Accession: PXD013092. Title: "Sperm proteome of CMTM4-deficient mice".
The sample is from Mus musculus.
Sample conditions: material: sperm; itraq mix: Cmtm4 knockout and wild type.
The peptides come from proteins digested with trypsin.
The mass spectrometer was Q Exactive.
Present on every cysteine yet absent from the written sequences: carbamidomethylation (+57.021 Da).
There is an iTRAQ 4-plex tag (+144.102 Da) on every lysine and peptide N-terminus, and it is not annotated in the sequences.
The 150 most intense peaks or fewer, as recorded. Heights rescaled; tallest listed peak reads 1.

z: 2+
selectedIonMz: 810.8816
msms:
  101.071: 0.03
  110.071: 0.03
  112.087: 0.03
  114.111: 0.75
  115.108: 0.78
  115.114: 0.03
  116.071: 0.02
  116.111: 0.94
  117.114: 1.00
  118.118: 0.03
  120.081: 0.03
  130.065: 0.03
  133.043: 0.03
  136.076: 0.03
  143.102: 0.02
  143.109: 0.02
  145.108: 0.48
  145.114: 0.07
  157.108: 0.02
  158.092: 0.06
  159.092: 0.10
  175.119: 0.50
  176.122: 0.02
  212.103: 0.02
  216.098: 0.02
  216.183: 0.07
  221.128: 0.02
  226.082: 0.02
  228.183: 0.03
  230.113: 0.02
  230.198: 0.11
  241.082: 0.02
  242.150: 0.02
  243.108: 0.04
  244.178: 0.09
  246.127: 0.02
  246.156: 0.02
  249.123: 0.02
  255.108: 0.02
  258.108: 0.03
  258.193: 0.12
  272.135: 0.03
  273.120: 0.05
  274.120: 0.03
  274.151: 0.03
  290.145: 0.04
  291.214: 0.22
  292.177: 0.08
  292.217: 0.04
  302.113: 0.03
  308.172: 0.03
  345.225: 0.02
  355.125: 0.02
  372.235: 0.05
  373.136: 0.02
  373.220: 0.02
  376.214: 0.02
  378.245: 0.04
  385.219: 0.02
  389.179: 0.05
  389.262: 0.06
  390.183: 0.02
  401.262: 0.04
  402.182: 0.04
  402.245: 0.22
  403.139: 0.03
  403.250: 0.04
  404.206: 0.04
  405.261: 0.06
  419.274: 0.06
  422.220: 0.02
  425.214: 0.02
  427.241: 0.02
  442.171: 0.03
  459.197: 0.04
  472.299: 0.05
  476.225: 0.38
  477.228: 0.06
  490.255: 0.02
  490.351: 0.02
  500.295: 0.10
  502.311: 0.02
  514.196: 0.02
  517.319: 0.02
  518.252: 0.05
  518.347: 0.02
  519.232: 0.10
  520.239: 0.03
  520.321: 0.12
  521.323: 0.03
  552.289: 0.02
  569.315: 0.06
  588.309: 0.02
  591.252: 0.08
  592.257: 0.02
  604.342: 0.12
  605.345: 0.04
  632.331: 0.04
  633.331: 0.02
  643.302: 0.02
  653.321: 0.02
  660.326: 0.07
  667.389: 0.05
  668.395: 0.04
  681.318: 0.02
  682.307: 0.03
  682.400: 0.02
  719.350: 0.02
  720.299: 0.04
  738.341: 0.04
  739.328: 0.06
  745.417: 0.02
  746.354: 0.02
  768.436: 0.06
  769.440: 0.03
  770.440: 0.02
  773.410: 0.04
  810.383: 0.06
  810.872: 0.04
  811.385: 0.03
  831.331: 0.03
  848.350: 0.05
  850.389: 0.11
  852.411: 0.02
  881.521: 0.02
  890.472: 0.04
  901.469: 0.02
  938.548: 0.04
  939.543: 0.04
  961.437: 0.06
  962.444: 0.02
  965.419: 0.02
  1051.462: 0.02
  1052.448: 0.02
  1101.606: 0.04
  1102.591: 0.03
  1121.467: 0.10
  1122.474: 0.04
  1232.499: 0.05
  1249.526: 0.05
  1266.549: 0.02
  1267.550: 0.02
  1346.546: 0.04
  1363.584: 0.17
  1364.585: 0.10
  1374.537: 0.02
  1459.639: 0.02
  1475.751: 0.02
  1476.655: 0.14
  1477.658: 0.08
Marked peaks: imm Q (101.071); imm R-NH3 (112.087); reporter ion (114.111); reporter ion (115.108); reporter ion (115.114); reporter ion (116.111); reporter ion (117.114); reporter ion iso1 (118.118); imm C(cam) (133.043); whole tag (145.108); y1-H2O (157.108); y1-NH3 (158.092); imm W (159.092); y1 (175.119); y1 iso1 (176.122); a1 (230.198); b1 (258.193); y2-H2O (272.135); y2-NH3 (273.120); y2 (290.145); int QED-H2O (355.125); b2 (372.235); int QED (373.136); int QCL (402.182); int NQC (403.139); y3-NH3 (459.197); a3 (472.299); y3 (476.225); y3 iso1 (477.228); b3 (500.295); y4 (591.252); y4 iso1 (592.257); a4 (632.331); a4 iso1 (633.331); b4-NH3 (643.302); b4 (660.326); y5 (720.299); a5 (745.417); b5 (773.410); y6-NH3 (831.331); y6 (848.350); b6 (901.469); y7 (961.437); y7 iso1 (962.444); y8 (1121.467); y8 iso1 (1122.474); y9-NH3 (1232.499); y9 (1249.526); y10-NH3 (1346.546)
Possible identities:
1. LNQCLQEDWDR: high, 99%
Modified residues: only the fixed ones
Theoretical neutral mass: 1619.7484 Da
Mass error: +0.2 ppm
Intensity explained: 61%
Backbone bonds with an ion: 10 of 10
Species: Mus musculus
Order taken from the database: none